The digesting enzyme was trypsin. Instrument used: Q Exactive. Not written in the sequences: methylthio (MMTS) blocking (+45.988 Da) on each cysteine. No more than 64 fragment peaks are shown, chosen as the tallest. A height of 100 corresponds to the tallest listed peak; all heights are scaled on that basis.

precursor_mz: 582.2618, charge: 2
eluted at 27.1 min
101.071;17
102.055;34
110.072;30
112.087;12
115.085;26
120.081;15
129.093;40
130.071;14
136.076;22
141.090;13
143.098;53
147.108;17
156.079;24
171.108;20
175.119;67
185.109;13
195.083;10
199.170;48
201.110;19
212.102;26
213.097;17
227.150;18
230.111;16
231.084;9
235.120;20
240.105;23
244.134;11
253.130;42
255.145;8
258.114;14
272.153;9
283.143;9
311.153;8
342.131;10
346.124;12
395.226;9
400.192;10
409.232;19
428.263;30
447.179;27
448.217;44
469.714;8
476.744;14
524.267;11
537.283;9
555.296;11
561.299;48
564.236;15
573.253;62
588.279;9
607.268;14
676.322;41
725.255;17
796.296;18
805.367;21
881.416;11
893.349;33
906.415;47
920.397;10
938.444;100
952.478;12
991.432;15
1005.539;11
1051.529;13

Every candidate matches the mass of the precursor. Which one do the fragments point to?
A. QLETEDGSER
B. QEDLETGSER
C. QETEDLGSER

QETEDLGSER, candidate C. The b and y ions that match come to 2 for A, 3 for B and 6 for C.

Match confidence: 0.99
What each peak is:
  101.07 a1
  102.06 imm E
  112.09 imm R-17
  175.12 y1
  230.11 a2
  342.13 b3-17
  346.12 internal-TED
  448.22 y4
  561.30 y5
  573.25 parent-18(2+)
  676.32 y6
  805.37 y7
  906.42 y8